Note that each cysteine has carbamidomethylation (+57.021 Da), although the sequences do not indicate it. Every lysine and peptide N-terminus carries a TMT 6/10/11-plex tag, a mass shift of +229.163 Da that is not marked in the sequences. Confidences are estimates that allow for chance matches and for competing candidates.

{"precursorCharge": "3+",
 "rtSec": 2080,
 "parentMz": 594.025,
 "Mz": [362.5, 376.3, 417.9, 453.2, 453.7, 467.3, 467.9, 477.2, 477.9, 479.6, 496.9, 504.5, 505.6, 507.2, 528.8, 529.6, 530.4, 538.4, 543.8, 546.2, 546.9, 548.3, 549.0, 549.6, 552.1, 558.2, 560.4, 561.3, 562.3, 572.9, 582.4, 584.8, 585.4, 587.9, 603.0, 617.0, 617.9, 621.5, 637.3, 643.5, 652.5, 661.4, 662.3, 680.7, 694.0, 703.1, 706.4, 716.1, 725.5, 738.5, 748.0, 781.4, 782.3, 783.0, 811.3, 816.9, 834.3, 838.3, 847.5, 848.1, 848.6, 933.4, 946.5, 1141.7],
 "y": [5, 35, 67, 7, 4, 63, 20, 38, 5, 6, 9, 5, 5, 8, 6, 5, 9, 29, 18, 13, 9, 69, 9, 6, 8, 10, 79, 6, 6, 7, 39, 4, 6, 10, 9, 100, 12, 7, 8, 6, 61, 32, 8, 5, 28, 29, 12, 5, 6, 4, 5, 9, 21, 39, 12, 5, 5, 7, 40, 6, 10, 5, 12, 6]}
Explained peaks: b8++ (617.0) | b7++ (560.4) | y3+ (548.3) | b5++ (417.9) | b6++ (467.3) | b9++ (652.5) | y5+ (847.5) | y2+ (477.2) | y1+ (376.3) | y4+ (661.4) | b10++ or y10-NH3++ (703.1) | b10-H2O++ (694.0) | y6+ (946.5) | b4+ (706.4) | y3-H2O+ (530.4) | y4+ 13C (662.3) | y7-H2O++ (528.8) | b5+ (834.3) | b6+ (933.4)
Assignment: EPLHQVWLATK 0.99
Source protein: Iron-sulfur cluster assembly protein CyaY (cyaY, Q8XAP0); Location: 55-65; Species: Escherichia coli; Observed mass: 1779.053 Da; Cleavage: one end was not made by the enzyme; Stretches of unproven order: E1-H4

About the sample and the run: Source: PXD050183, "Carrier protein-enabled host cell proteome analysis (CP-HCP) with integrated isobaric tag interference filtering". The sample is from Escherichia coli. Conditions of this sample: strain: DH5-alpha; material: cell lysate digest; medium: LB broth. Proteins were cut into peptides with trypsin. The mass spectrometer used was Orbitrap Fusion, with CID as the fragmentation method. Low-resolution MS/MS; allow 0.5 m/z on fragment masses.